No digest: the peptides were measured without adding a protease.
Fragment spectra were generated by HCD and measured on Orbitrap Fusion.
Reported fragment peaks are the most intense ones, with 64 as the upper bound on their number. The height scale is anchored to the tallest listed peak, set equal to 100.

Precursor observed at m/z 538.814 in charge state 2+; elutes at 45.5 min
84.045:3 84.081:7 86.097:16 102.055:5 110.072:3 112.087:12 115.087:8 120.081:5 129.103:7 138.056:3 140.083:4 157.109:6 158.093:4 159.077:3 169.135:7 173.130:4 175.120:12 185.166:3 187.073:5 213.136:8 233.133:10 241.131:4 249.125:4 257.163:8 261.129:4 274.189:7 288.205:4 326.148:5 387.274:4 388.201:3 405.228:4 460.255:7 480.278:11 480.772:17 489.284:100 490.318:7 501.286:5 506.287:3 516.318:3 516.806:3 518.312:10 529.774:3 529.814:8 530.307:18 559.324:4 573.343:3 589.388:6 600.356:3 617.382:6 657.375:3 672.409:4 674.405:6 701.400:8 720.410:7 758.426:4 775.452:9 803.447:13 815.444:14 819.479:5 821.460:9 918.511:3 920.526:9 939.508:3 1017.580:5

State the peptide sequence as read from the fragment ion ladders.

Precursor at m/z 538.814 and 2+, hence neutral mass 1075.613 Da.

y ions in order from the C-terminus, measured from water plus a proton (19.018):
y2 274.189: +255.171 = possibly R + V (order not shown)
y 460.255: +186.066 = possibly W, or A + D, or E + G (order not shown)
y 559.324: +99.069 = V
y 672.409: +113.085 = L/I
y 819.479: +147.070 = F
y 920.526: +101.047 = T
From the last y ion up to MH+: 156.09 = R

b fragments, read from the N-terminus, starting with one proton (1.007):
b 405.228: +404.221 = a gap (residues unknown)
b 518.312: +113.084 = L/I
b 617.382: +99.070 = V
b 674.405: +57.023 = G
b 803.447: +129.042 = E
MH+ - H2O - last b ion: 255.16 = possibly R + V (order not shown)

That gives RTFLVGE(255.171 Da); these steps do not settle the rest. Read L as L or I.

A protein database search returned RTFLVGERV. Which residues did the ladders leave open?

- RV: calculated 255.170, observed 255.171
Peptide mass: 1075.614 Da (calculated).

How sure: 99%
Marked peaks:
- 84.045: immonium E-H2O
- 86.097: immonium L/I
- 102.055: immonium E
- 112.087: immonium R-NH3
- 120.081: immonium F
- 241.131: b2-NH3
- 257.163: y2-NH3
- 274.189: y2
- 388.201: b3-NH3
- 405.228: b3
- 460.255: y4
- 480.278: b8++
- 490.318: a4
- 501.286: b4-NH3
- 518.312: b4
- 529.814: prec-H2O++
- 530.307: prec-NH3++
- 559.324: y5
- 589.388: a5
- 600.356: b5-NH3
- 617.382: b5
- 657.375: b6-NH3
- 672.409: y6
- 674.405: b6
- 775.452: a7
- 803.447: b7
- 819.479: y7
- 920.526: y8
Probably co-isolated: M[Oxidation]LNGQEVRL (2+), giving b2 261.129, y2 288.205, y3 387.274, y4 516.318, y6 701.400, y7 815.444